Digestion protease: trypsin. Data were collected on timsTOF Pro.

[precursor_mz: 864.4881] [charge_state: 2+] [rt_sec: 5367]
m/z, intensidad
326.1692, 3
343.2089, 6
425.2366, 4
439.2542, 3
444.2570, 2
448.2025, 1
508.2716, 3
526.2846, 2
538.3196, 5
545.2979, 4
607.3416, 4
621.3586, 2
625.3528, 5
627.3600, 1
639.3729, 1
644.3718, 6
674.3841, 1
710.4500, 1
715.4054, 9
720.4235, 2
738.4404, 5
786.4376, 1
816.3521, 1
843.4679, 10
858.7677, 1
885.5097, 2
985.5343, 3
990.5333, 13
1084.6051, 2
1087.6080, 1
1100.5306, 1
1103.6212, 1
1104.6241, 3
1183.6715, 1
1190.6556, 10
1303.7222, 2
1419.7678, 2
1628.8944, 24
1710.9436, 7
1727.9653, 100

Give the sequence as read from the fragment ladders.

The precursor ion (m/z 864.4881, charge 2+) has a neutral mass of 1726.962 Da.

y ions: C-terminus first, starting mass water plus a proton (19.018):
y? 343.2089: +324.1911 = residues not identified by this step
y? 444.2570: +101.0481 = T
y? 545.2979: +101.0409 = T
y? 644.3718: +99.0739 = V
y? 715.4054: +71.0336 = A
y? 843.4679: +128.0625 = Q
y? 990.5333: +147.0654 = F
y? 1103.6212: +113.0879 = L/I
y? 1190.6556: +87.0344 = S
y? 1303.7222: +113.0666 = L/I
y? 1628.8944: +325.1722 = residues not identified by this step
The gap from the last y ion to the whole peptide (MH+) is 99.07, which corresponds to V

From the N-terminus, the b series, with one proton (1.007) as its origin:
b? 425.2366: +424.2293 = residues not identified by this step
b? 538.3196: +113.0830 = L/I
b? 625.3528: +87.0332 = S
b? 738.4404: +113.0876 = L/I
b? 885.5097: +147.0693 = F
b? 1084.6051: +199.0954 = maybe A + Q; order not shown
b? 1183.6715: +99.0664 = V

So far the sequence reads V<325.1722>LSLFQAVTT<324.1911>, with masses in place of the unread parts. Any L could be I.

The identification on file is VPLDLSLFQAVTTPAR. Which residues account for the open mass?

325.1722 = PLD (calculated 325.164)
324.1911 = PAR (calculated 324.191)
Calculated mass 1726.962 Da; observed 1726.962 Da.

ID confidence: 99%
Peak assignments:
326.17	internal PLD
343.21	y3
425.24	b4
439.25	internal PLDL
444.26	y4
526.28	internal PLDLS
538.32	b5
545.30	y5
607.34	b6-18
625.35	b6
639.37	internal PLDLSL
644.37	y6
715.41	y7
720.42	b7-18
738.44	b7
843.47	y8
885.51	b8
990.53	y9
1084.61	b10
1103.62	y10
1183.67	b11
1190.66	y11
1303.72	y12
1628.89	y15
1727.97	precursor